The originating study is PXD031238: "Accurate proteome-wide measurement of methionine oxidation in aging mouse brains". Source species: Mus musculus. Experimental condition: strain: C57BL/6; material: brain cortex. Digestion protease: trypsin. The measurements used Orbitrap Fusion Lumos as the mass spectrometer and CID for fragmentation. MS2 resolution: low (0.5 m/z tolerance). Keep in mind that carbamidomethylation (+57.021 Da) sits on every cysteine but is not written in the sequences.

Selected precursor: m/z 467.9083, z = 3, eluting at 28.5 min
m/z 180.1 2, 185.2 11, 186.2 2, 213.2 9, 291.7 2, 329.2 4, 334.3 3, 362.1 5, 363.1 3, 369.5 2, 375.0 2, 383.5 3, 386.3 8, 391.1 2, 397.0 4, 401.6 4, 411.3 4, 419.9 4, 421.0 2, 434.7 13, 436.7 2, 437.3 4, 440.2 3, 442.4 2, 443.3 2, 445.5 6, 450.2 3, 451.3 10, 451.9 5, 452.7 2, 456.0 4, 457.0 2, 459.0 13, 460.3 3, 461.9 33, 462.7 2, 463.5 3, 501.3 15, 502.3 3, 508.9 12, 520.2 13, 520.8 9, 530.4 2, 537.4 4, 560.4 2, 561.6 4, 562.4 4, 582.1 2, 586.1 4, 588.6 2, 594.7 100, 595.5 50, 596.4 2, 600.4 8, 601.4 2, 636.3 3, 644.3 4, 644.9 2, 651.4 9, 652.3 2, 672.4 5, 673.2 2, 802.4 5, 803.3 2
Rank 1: KSFVGPGEVDGPGR
Certainty: 99%
Modified residues: none
Elemental formula: C61H96N18O20
Error: -1.3 ppm
Intensity explained: 18%
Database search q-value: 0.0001
Source protein: Centrosomal protein of 170 kDa protein B (Cep170b, Q80U49)
Protein's organism: Mus musculus
Stretches of unproven order: K1-F3, V4-E8, P12-R14
Ions assigned: y3 +PGR 329.2 | y4 +G 386.3 | y5 +D 501.3 | y6 +V 600.4 | y11²⁺ 520.2 | b8 802.4 | b9²⁺ +V 451.3 | b10²⁺ +D 508.9 | b11²⁺ +G 537.4 | y6+i 601.4 | b8+i 803.3